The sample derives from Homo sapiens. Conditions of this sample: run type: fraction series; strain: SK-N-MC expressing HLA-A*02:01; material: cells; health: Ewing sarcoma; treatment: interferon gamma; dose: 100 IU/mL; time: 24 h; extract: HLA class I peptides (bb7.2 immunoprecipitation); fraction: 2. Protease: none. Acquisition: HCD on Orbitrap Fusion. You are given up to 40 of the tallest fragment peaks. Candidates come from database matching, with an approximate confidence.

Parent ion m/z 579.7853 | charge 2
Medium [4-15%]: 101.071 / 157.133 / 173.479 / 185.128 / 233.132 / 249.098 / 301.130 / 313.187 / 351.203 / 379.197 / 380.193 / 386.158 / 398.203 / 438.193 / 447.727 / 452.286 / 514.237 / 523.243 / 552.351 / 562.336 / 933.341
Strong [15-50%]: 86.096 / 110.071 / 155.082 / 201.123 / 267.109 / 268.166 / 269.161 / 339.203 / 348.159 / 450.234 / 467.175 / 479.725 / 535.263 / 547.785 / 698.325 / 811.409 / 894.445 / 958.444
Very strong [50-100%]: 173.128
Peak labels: 269.161: y(2)+; 398.203: y(3)+; 535.263: y(4)+; 698.325: y(5)+; 811.409: y(6)+; 958.444: y(7)+; 479.725: y(7)++; 201.123: b(2)+; 348.159: b(3)+; 514.237: b(8)++; 380.193: y(3)-H2O+; 894.445: y(7)-CH4SO+; 447.727: y(7)-CH4SO++; 173.128: a(2)+; 547.785: precursor-CH4SO++; 249.098: internal-HE-H2O; 267.109: internal-HE; 301.130: internal-YH; 86.096: L/I immonium; 110.071: H immonium
Peptide candidates:
1) SLM(+15.99)LYHEHL (0.99)
Modifications: oxidation on M3
Formula: C52H79N13O15S
Monoisotopic mass: 1157.5539 Da
Precursor mass error: +1.8 ppm
Explained intensity: 64%
Cleavages seen: 7 of 8
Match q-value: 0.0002
Protein match: Nuclear pore complex protein Nup205 (NUP205, Q92621)